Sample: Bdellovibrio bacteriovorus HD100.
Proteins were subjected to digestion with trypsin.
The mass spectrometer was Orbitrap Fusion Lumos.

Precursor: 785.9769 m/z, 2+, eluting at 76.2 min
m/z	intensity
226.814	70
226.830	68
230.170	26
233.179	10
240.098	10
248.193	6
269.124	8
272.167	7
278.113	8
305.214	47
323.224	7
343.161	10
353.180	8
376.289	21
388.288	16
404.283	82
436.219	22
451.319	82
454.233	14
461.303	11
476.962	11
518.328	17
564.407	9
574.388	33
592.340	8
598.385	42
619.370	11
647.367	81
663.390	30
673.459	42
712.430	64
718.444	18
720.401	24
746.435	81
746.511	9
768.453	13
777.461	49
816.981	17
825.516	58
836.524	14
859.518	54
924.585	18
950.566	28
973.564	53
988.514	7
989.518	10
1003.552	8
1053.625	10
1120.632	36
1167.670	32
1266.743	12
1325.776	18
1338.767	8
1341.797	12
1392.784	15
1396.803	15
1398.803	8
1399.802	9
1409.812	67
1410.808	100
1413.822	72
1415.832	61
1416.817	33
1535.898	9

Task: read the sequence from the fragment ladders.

The neutral mass of the precursor (m/z 785.9769, 2+) is 1569.939 Da.

y series read C-terminus first; origin at water plus a proton (19.018):
y1 451.319: +432.301 = K(+304.21)
y2 598.385: +147.066 = F
y3 712.430: +114.045 = N
y4 825.516: +113.086 = L/I
y5 924.585: +99.069 = V
y6 1053.625: +129.040 = E
y7 1167.670: +114.045 = N
Going from the last y ion to the whole peptide (MH+): 403.28 = V with the terminal +304.21

From the N-terminus, the b series, with one proton (1.007) as its origin:
b1 404.283: +403.276 = V with the terminal +304.21
b2 518.328: +114.045 = N
b3 647.367: +129.039 = E
b4 746.435: +99.068 = V
b5 859.518: +113.083 = L/I
b6 973.564: +114.046 = N
b7 1120.632: +147.068 = F
Delta (MH+ - H2O - last b): 432.30 = K(+304.21)

It matches (tmtpro)-VNEVLNFK(tmtpro), which is 1569.938 Da by calculation. Caveat: nothing in these steps tells L from I.

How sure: 99%
Annotation: [(451.32, "y1 +K(tmtpro)"), (598.39, "y2 +F"), (712.43, "y3 +N"), (825.52, "y4 +L"), (924.59, "y5 +V"), (1053.63, "y6 +E"), (1167.67, "y7 +N"), (404.28, "b1 +(tmtpro)-V"), (518.33, "b2 +N"), (647.37, "b3 +E"), (746.44, "b4 +V"), (859.52, "b5 +L"), (973.56, "b6 +N"), (1120.63, "b7 +F"), (376.29, "a1"), (619.37, "a3"), (718.44, "a4"), (777.46, "parent-NH3 2+"), (343.16, "NEV internal"), (305.21, "whole tag")]